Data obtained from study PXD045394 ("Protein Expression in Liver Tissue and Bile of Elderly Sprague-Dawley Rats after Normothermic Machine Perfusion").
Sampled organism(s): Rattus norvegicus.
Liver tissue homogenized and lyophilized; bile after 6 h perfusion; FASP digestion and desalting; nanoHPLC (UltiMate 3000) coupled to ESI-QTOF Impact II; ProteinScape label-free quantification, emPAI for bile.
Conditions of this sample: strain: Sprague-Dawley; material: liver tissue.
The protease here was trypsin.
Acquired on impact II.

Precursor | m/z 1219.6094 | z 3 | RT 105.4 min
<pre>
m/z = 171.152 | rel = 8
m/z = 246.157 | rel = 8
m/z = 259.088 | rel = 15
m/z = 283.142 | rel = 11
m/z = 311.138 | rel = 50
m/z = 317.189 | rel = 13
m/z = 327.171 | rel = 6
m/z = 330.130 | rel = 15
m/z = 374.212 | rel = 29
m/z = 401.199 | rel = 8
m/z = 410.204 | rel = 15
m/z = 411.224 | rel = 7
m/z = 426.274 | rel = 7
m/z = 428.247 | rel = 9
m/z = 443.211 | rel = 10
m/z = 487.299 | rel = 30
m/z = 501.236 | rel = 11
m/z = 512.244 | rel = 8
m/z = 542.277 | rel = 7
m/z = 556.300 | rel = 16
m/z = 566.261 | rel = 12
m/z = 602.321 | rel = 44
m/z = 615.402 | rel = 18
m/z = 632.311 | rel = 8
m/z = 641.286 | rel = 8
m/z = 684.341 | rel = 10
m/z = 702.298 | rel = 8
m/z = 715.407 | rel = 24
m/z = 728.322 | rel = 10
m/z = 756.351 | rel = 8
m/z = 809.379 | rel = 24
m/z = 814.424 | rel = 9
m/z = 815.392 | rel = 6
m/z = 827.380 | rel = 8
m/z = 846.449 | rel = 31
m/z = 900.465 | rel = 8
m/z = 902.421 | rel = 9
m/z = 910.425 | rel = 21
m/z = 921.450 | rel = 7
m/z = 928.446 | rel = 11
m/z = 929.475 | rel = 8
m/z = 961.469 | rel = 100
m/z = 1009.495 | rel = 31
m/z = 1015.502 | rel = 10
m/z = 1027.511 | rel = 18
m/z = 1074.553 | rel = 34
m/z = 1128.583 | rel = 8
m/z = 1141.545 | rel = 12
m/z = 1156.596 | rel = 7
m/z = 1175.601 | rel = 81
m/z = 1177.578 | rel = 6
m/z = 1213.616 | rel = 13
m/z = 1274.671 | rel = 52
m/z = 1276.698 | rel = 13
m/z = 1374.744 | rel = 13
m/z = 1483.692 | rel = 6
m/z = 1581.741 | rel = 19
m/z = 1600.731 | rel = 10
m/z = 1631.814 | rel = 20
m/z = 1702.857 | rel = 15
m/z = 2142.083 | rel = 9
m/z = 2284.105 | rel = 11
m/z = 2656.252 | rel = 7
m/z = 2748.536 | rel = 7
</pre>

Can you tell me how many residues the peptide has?
Peptide length = 35 residues.

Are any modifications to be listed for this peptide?
None.

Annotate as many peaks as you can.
{"y9": 961.47, "y11": 1175.60, "y12": 1274.67, "b2": 311.14, "y6": 602.32, "y10": 1074.55, "y8": 846.45, "b10-H2O": 1009.50, "y5": 487.30, "y4": 374.21, "y7": 715.41, "b8-H2O": 809.38, "b9-H2O": 910.43, "y15": 1631.81, "b10": 1027.51, "int. EE": 259.09, "y16": 1702.86, "b3": 410.20, "int. AEE": 330.13, "y3": 317.19, "p-H2O+++": 1213.62, "b11": 1141.55, "b5-H2O": 566.26, "b9": 928.45, "a2": 283.14, "b22": 2284.11, "b7": 728.32, "b16": 1600.73, "int. LAEE": 443.21, "int. SVQL": 428.25, "b6": 641.29, "y2": 246.16, "b8": 827.38, "y22-H2O++": 1156.60}

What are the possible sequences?
YFVSSGSVTVNADSSVQLLAEEVVTLDMLDLGAAR - very strong

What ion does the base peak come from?
The ion observed at m/z 961.469 is y9. It represents the last 9 residues (DMLDLGAAR), charge 1+.

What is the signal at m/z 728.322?
Ion: b7. m/z: 728.322. Corresponds to the first 7 residues (YFVSSGS), charge 1+.